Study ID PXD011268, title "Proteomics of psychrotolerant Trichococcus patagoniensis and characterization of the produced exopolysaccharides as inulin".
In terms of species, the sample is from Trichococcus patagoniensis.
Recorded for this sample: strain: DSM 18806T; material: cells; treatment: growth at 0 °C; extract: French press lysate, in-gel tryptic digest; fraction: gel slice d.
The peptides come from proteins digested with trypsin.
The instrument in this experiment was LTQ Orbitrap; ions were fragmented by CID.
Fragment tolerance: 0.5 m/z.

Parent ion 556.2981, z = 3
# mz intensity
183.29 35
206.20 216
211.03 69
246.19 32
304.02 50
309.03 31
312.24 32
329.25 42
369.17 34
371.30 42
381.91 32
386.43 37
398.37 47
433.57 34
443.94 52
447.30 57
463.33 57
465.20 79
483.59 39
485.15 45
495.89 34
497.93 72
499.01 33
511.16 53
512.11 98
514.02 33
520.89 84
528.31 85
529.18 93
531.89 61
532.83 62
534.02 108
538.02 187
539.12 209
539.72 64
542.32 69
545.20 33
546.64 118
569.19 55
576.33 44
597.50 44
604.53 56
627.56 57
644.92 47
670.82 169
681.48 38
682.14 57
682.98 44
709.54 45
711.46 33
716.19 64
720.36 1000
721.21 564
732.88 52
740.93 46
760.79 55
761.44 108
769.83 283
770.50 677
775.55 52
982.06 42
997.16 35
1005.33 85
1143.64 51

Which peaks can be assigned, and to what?
y3 (369.17); y10^2 (597.50); y11^2 (670.82); y12^2 (720.36); y13^2 (769.83); b9^2 (512.11)

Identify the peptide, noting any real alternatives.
{"KVVFDRGGYLYHGR": "firm, 99%"}

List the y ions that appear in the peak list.
y3, y10, y11, y12 and y13.

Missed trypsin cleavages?
Yes, 2: after K1 and R6.

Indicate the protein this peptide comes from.
Large ribosomal subunit protein uL18 (rplR, A0A2T5IP88), residues 90 to 103.

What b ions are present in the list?
b9.